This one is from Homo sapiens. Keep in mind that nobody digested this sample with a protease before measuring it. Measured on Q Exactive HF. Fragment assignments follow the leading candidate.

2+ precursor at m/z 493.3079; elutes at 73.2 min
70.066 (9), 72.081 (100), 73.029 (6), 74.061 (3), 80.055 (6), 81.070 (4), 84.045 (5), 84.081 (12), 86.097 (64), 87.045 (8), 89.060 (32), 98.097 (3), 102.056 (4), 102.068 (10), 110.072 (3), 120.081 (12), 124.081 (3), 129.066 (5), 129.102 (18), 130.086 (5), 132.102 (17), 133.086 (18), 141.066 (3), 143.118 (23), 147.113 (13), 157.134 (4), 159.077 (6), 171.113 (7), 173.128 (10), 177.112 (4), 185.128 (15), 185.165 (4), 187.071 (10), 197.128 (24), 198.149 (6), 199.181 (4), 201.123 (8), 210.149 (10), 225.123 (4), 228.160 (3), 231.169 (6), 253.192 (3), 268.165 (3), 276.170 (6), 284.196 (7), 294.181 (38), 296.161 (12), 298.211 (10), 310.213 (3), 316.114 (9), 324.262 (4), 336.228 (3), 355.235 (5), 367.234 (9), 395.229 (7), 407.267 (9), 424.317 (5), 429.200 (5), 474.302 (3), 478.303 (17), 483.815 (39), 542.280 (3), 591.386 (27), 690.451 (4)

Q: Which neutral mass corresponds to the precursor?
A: A neutral mass of 984.601 Da follows from (m/z − 1.00728) × 2.

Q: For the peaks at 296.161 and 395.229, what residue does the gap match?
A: Observed difference: 99.068. Matching residue: valine (V). Residue mass: 99.068.

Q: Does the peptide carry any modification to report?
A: Yes, record cyclisation to pyroglutamate on the N-terminus.

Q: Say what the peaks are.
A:
ion	m/z
y1 +K	147.113
y2 +F	294.181
y3 +I	407.267
y4 +A	478.303
y5 +I	591.386
y6 +V	690.451
b2 +[Gln->pyro-Glu]-QI	225.123
b3 +A	296.161
b4 +V	395.229
y1-H2O	129.102
y1-NH3	130.086
y2-H2O	276.170
a1	84.045
a2	197.128
a3	268.165
a4	367.234
AV-CO internal	143.118
IA-CO internal	157.134
AV internal	171.113
IA internal	185.128
IAV internal	284.196
IAI internal	298.211
AVIA internal	355.235
imm(V)	72.081
imm(K-NH3)	84.081
imm(L/I)	86.097
imm(F)	120.081

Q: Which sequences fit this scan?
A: [Gln->pyro-Glu]-QIAVIAIFK, probability 0.99